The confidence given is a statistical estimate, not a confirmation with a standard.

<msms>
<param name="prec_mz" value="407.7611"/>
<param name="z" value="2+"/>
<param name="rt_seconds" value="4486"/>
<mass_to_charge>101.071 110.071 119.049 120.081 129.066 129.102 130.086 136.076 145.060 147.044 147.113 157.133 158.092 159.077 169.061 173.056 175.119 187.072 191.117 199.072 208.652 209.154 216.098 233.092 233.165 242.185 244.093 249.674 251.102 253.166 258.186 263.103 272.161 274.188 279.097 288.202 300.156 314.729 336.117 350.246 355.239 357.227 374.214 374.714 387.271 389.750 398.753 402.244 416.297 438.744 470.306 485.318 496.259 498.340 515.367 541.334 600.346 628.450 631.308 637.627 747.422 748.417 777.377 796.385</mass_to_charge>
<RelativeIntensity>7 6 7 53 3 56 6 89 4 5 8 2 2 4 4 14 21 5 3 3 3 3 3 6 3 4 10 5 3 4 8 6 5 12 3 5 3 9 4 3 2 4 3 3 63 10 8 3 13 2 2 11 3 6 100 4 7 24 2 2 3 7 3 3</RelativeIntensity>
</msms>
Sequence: (+27.99)-SALKLVR, very likely / S(+27.99)ALKLVR, long shot
Modified residues: formylation on the N-terminus
Formula: C36H67N11O10
Monoisotopic mass: 813.5072 Da
Mass error: +0.5 ppm
Intensity explained: 42%
Cleavages seen: 6 of 6
From protein: Cytochrome b-c1 complex subunit 2, mitochondrial (QCR2, P07257)
Residues: 63-69
Species: Saccharomyces cerevisiae
Observed mass: 813.508 Da
Annotated peaks, taking the likeliest candidate: y4+ 515.367, y3+ 387.271, y5+ 628.450, y1+ 175.119, y2+ 274.188, y5++ 314.729, precursor-H2O++ 398.753, y4++ 258.186, y4-NH3+ 498.340, a3+ 272.161, b2+ 187.072, y4-NH3++ 249.674, b5+ 541.334, a2+ 159.077, b2-H2O+ 169.061, LK internal 242.185, y6++ 350.246, b3+ 300.156, y1-NH3+ 158.092

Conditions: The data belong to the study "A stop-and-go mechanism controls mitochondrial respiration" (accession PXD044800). Sample from Saccharomyces cerevisiae. The study asks how assembly of respiratory complex IV and ATP synthase (complex V) is coordinated in yeast mitochondria, identifying the protein Mra1 as a brake on complex IV assembly. Mitochondria from wild-type and knockout yeast were analysed by complexome profiling (blue-native gel slices) and by differential label-free proteomics of triplicate mitochondrial preparations. Recorded for this sample: material: mitochondria. The enzyme used for digestion was trypsin. The spectra were recorded on Orbitrap Exploris 480.